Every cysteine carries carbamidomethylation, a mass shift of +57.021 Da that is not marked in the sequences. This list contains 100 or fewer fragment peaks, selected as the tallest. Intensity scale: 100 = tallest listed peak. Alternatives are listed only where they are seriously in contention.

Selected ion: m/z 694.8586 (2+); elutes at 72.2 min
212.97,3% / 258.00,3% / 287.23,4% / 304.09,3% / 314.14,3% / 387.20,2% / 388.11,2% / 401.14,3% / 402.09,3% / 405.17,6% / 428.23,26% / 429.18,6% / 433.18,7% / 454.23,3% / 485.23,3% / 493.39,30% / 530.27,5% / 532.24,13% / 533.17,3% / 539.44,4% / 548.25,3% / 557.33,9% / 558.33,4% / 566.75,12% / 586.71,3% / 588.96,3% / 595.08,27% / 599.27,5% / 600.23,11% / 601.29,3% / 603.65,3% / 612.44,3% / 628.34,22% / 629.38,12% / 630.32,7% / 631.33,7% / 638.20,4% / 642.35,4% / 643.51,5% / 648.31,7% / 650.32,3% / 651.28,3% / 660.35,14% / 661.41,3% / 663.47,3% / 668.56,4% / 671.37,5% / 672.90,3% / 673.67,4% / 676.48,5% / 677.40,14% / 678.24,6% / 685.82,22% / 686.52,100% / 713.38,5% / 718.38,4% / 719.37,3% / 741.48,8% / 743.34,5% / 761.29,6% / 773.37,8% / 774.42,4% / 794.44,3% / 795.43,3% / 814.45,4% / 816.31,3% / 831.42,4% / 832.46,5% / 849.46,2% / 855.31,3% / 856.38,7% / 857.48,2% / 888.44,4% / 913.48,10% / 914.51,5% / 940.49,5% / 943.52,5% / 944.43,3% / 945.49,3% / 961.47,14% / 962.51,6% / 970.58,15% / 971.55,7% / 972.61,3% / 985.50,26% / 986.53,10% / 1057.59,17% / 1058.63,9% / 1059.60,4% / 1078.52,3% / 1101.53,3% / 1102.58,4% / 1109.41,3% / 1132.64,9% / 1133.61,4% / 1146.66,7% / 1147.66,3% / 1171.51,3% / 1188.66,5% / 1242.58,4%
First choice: LSMSGGDIAEPLAK, probability 0.99
Mods: none; Error: +0.7 ppm; Cleavages seen: 9 of 13; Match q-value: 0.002; Organism: Thermaerobacillus caldiproteolyticus; Precursor neutral mass: 1387.703 Da; Residues whose order the peaks leave open: L1-S2, G6-D7, P11-A13
Fragment matches:
401.14	b4-H2O+
428.23	y4+
429.18	y4+ isotope
557.33	y5+
558.33	y5+ isotope
595.08	y12++
628.34	y6+
629.38	y6+ isotope
648.31	b7+
685.82	p-H2O++
741.48	y7+
743.34	b8-H2O+
761.29	b8+
814.45	b9-H2O+
832.46	b9+
913.48	y9+
914.51	y9+ isotope
943.52	b10-H2O+
944.43	b10-H2O+ isotope
961.47	b10+
962.51	b10+ isotope
970.58	y10+
971.55	y10+ isotope
1057.59	y11+
1058.63	y11+ isotope
1188.66	y12+
1242.58	b13+

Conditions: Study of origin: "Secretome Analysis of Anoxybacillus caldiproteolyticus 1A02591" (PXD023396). Biological source: Thermaerobacillus caldiproteolyticus. The sample: strain: 1A02591; material: culture supernatant (secretome); medium: casein medium (0.3% casein, 0.2% yeast extract, artificial seawater, pH 7.5); time: 12 h growth at 55°C; extract: TCA/acetone precipitated proteins, trypsin digest; genome: JAEILW000000000. The proteins were cleaved with trypsin. Fragmentation was carried out by CID, with LTQ Orbitrap Elite as the instrument. Fragment masses are of low resolution, good to about 0.5 m/z.